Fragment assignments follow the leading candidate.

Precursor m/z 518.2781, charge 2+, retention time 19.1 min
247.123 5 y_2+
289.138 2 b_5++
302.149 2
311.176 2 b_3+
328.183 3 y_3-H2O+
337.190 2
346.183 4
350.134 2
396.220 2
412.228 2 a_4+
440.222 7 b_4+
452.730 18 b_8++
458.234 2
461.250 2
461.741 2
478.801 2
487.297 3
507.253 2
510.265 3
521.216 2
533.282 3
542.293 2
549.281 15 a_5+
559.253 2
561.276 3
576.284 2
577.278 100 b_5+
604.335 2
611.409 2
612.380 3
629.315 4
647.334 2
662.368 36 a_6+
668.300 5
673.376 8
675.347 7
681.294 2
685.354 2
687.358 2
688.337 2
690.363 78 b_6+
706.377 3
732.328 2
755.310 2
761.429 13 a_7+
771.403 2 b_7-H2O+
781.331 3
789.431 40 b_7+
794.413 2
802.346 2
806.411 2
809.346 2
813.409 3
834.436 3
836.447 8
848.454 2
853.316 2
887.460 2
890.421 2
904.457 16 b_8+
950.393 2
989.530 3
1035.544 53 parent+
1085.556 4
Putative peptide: GPREHIVDL, 99%
Mods: none | Chemical formula: C45H74N14O14 | Monoisotopic mass: 1034.5509 Da | Mass error: -8.9 ppm | Share of listed intensity explained: 75% | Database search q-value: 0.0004 | Protein: EGF-containing fibulin-like extracellular matrix protein 1 (EFEMP1, Q12805) | Position in protein: 457-465 | Organism: Homo sapiens | Neutral mass: 1034.542 Da

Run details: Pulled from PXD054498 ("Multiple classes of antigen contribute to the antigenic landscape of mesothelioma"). This one is from Homo sapiens. Sample details: material: pleural effusion cells; clinical group: epithelioid malignant pleural mesothelioma; extract: HLA class I peptides (W6/32 immunoprecipitation). Measurement was carried out with no protease digestion. The mass spectrometer was Bruker Daltonics timsTOF series.